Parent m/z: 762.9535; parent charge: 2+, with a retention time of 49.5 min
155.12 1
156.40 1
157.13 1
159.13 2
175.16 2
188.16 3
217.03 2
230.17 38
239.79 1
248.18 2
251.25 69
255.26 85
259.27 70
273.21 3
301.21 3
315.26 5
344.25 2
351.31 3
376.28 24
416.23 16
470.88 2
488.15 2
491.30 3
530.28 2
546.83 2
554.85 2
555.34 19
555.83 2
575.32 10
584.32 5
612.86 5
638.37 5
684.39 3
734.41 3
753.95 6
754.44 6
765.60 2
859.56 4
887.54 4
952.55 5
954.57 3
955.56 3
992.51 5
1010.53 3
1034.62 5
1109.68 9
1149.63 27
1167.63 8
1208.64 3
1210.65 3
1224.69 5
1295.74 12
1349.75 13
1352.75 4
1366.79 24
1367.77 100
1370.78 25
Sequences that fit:
1. (+229.16)-ADNK(+229.16)FN(+0.98)K(+229.16): 99%
Mods: a TMT 6/10/11-plex tag on the N-terminus, a TMT 6/10/11-plex tag on K4, deamidation on N6 and a TMT 6/10/11-plex tag on K7
Formula: C60[13C]12H116N13[15N]3O19
Calculated mass: 1523.8916 Da
Bond coverage: 6 of 6
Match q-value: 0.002
Taxon: Staphylococcus aureus
Assigned peaks: 230.17 intact tag, 1149.63 b6, 376.28 y1, 555.34 y5 2+, 416.23 b2, 575.32 b6 2+, 1109.68 y5, 754.44 p-NH3 2+, 753.95 p-H2O 2+, 612.86 y6 2+, 638.37 y3, 1034.62 b5, 1224.69 y6, 887.54 b4, 301.21 b1, 491.30 y2, 273.21 a1, 734.41 internal DNK(+229.16)F, 530.28 b3, 546.83 y5-NH3 2+

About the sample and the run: Origin (species): Mus musculus. Sample details: material: small intestinal organoids. Proteins were proteolysed with trypsin. The experiment used Orbitrap Exploris 480 as its mass spectrometer.